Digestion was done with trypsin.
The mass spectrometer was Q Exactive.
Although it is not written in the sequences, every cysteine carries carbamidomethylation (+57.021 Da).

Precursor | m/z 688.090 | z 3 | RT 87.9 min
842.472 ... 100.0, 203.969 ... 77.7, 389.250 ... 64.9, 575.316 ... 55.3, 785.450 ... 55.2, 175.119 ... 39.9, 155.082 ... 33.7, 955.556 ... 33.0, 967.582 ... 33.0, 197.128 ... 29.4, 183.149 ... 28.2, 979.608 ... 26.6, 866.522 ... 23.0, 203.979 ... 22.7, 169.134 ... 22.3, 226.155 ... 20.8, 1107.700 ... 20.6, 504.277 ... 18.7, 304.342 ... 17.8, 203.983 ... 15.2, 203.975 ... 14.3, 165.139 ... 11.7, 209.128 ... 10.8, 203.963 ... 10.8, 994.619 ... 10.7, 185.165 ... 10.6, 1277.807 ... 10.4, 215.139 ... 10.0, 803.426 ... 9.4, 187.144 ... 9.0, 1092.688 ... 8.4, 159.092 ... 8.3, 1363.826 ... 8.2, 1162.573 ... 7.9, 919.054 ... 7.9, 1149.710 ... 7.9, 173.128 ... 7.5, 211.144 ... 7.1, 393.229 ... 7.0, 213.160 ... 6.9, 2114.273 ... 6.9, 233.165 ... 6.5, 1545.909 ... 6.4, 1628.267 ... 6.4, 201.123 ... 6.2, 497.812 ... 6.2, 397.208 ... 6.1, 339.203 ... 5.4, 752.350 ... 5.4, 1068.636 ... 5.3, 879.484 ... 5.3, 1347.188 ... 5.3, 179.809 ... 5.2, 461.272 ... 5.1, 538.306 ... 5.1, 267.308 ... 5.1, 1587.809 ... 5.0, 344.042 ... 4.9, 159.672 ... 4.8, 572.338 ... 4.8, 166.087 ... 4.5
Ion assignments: 175.12 y1 +R; 389.25 y3 +IT; 504.28 y4 +D; 575.32 y5 +A; 785.45 y7 +PI; 393.23 y7(2+); 842.47 y8 +G; 955.56 y9 +L; 1068.64 y10 +L; 1363.83 y13 +PVV; 919.05 y17(2+); 967.58 y18(2+) +P; 226.16 b2 +KP; 994.62 b9; 497.81 b9(2+); 1107.70 b10 +L; 1277.81 b12 +LG; 209.13 b2-NH3; 155.08 int(PG); 169.13 int(PV-CO); 183.15 int(PI-CO); 185.17 int(VL-CO); 187.14 int(IT-CO); 197.13 int(PV); 211.14 int(PI); 213.16 int(VL); 215.14 int(IT); 339.20 int(GPIA); 397.21 int(PIAD)
Candidates, best first:
* KPGFIRPVVLLGPIADITR | secure
Elemental formula: C97H164N26O23; Theoretical neutral mass: 2061.2463 Da; Share of listed intensity explained: 65%; Backbone bonds with an ion: 11 of 18